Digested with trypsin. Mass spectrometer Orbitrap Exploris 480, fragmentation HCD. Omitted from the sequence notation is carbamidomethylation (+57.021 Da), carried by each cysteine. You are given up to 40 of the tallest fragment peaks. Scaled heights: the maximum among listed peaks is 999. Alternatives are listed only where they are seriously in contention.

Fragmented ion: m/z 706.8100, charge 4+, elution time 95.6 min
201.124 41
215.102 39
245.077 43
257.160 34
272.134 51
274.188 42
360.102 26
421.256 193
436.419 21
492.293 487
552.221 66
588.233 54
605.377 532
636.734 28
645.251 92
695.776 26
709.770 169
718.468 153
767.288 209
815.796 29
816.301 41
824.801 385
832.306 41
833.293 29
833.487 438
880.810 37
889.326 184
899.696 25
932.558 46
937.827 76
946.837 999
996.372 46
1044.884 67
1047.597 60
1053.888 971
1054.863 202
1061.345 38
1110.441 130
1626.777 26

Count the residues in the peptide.
24 residues.

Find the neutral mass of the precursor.
M = (m/z − 1.00728) × 4 = 2823.211 Da.

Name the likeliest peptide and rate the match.
- RDSNDEDRDGEEDDEDVDILAFVR	0.99

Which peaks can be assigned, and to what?
274.188 y2
421.256 y3
492.293 y4
605.377 y5
718.468 y6
833.487 y7
932.558 y8
272.134 b2
588.233 b5
832.306 b7
552.221 b9++
645.251 b11++
709.770 b12++
767.288 b13++
824.801 b14++
889.326 b15++
946.837 b16++
996.372 b17++
1053.888 b18++
257.160 y2-NH3
636.734 b11-NH3++
815.796 b14-H2O++
880.810 b15-NH3++
937.827 b16-H2O++
1044.884 b18-H2O++
215.102 DV internal
245.077 DE internal
360.102 DED internal
816.301 b14-H2O++ M+1